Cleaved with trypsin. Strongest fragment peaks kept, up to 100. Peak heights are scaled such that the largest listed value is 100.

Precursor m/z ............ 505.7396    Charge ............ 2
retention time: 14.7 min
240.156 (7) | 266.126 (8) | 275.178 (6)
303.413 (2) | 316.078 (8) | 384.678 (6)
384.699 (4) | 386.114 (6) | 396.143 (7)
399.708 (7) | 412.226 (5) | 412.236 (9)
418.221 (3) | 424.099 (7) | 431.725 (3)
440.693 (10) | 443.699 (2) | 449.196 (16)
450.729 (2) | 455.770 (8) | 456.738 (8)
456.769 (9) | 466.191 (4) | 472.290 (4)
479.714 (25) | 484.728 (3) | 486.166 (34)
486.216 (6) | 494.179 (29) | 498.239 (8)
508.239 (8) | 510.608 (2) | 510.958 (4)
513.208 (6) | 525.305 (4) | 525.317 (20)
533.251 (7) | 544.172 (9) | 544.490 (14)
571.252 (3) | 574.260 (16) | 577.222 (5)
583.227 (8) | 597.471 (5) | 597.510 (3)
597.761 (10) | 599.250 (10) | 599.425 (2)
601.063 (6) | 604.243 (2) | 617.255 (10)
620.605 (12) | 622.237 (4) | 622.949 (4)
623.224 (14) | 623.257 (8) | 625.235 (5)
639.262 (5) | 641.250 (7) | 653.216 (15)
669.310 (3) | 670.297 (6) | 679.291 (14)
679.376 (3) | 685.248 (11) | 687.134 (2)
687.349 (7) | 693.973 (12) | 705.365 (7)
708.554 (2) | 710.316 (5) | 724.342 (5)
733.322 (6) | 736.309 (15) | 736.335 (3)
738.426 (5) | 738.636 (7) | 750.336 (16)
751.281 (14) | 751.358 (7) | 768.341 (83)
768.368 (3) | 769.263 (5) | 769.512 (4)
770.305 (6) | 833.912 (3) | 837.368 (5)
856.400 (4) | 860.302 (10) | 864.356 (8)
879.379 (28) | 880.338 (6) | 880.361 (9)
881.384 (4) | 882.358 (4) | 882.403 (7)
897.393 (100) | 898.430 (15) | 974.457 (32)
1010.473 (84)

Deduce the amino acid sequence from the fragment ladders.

Precursor m/z 505.7396, charge 2+, neutral mass 1009.465 Da.

y series, reading in from the C-terminus, initial value water plus a proton (19.018):
y? 412.226: +393.208 = an open gap
y? 525.317: +113.091 = L/I
y? 768.341: +243.024 = Y(+79.97)
y? 897.393: +129.052 = E
Remainder from the last y ion to MH+: 113.08 = L/I

b series, N-terminal end first, starting from the mass of a proton (1.007):
b? 486.166: +485.159 = an open gap
b? 599.250: +113.084 = L/I
b? 736.309: +137.059 = H
b? 864.356: +128.047 = Q
Gap between the last b ion and the whole peptide (MH+, less water): 128.11 = K

The peptide comes out as LEY(ph)LHQK, calculated mass 1009.463 Da. Note that the steps do not separate L from I.

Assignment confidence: 0.99
Peaks accounted for: 897.39 -> y6+; 1010.47 -> parent+; 768.34 -> y5+; 486.17 -> b3+; 494.18 -> int. Y(ph)LH; 879.38 -> y6-H2O+; 525.32 -> y4+; 449.20 -> y6++; 736.31 -> b5+; 623.22 -> int. EY(ph)LH; 599.25 -> b4+; 880.36 -> y6-NH3+; 864.36 -> b6+; 384.68 -> y5++; 412.23 -> y3+; 622.24 -> int. Y(ph)LHQ; 571.25 -> a4+